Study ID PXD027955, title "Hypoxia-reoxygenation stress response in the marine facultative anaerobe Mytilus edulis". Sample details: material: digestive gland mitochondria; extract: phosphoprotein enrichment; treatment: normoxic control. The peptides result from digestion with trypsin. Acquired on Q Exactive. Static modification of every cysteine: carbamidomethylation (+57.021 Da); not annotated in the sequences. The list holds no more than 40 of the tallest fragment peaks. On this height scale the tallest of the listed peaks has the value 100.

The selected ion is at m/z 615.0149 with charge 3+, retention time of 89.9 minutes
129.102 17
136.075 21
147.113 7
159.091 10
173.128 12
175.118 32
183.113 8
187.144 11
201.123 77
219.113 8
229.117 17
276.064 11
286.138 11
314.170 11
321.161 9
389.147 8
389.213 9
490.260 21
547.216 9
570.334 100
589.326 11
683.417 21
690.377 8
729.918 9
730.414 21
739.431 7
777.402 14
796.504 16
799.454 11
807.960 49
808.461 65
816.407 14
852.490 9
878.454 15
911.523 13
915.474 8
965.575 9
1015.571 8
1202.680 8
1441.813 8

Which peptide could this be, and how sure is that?
1. DLGVTRPLLTSTVTVDR | 0.99

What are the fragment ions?
y1 (175.118), y3 (389.213), y4 (490.260), y5 (589.326), y6 (690.377), y7 (777.402), y8 (878.454), y13++ (729.918), y15++ (807.960), b2 (229.117), b3 (286.138), b8 (852.490), b9 (965.575), a2 (201.123), y15++ M+1 (808.461)

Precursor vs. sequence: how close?
Calculation gives m/z 615.0143, hence an error of +1.0 ppm.

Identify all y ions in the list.
y1, y3, y4, y5, y6, y7, y8, y13 and y15.

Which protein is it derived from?
Exocyst complex component Sec8 (MEDL_23545, A0A8S3RMI5), residues 69 to 85.

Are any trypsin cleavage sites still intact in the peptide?
None were missed.